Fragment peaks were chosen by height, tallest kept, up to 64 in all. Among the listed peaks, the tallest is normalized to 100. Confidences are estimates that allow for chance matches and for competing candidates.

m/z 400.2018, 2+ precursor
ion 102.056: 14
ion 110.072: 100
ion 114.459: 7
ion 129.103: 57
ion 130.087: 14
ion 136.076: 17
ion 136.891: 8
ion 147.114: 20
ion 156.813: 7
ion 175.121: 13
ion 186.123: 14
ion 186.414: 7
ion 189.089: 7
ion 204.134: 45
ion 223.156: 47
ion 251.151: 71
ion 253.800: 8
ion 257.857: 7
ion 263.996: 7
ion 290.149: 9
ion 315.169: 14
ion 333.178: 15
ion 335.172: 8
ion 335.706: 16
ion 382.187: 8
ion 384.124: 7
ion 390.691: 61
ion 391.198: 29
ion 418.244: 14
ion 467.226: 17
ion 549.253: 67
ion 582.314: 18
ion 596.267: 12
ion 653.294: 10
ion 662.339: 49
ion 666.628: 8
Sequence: HLSEEGK
Posterior probability: 0.99
Modified residues: none
Formula: C33H54N10O13
Calculated mass: 798.3872 Da
Precursor error: +2.3 ppm
From protein: Membrane dipeptidase (SAMN02745219_00353, A0A1M6B967)
Neutral mass: 798.389 Da
Residues the ladder does not order: S3-E4
Matched peaks: 110.072 is immonium H, 251.151 is b2, 549.253 is y5, 129.103 is y1-H2O, 662.339 is y6, 223.156 is a2, 204.134 is y2, 391.198 is p-H2O²⁺, 147.114 is y1, 467.226 is b4, 333.178 is y3, 130.087 is y1-NH3, 315.169 is y3-H2O, 102.056 is immonium E, 186.123 is y2-H2O, 596.267 is b5, 653.294 is b6

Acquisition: In terms of species, the sample is from Desulfofundulus sp. TPOSR. Recorded for this sample: strain: TPOSR (DSM 110707); genome: GCF_011393055.1; material: cells; treatment: lactate (20 mM) as electron donor; time: mid-exponential phase. Proteolysis: trypsin. Run on Orbitrap Exploris 480, fragmented with HCD.